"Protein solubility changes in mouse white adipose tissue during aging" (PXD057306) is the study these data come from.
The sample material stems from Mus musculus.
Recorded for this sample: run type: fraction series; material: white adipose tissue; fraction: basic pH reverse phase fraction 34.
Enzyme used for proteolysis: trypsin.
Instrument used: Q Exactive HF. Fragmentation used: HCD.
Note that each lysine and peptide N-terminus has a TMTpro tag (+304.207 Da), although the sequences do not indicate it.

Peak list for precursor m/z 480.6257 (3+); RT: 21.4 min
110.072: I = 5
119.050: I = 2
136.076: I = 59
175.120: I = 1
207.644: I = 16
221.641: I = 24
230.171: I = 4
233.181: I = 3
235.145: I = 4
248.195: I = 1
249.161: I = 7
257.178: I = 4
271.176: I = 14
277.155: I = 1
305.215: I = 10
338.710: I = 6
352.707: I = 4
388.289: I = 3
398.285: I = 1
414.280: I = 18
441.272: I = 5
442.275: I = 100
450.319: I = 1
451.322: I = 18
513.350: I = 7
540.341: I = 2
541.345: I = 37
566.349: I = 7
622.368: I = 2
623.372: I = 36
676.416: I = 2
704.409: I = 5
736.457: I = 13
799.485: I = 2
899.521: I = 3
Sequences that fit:
- HVYLGDK	0.99
Elemental formula: C54[13C]14H108N12[15N]4O17
Bond coverage: 6 of 6
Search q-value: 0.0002
Source protein: Integrin alpha-5 (Itga5, P11688)
Location: 668-674
Taxon: Mus musculus
Neutral mass: 1438.855 Da
Ion assignments:
- y1+, 451.322
- y2+, 566.349
- y3+, 623.372
- y4+, 736.457
- y5+, 899.521
- b1+, 442.275
- b1++, 221.641
- b2+, 541.345
- b2++, 271.176
- b3+, 704.409
- b3++, 352.707
- b4-H2O+, 799.485
- a1+, 414.280
- a2+, 513.350
- a3+, 676.416
- internal-YL-CO, 249.161
- internal-YL, 277.155
- imm H, 110.072
- imm Y, 136.076
- whole tag, 305.215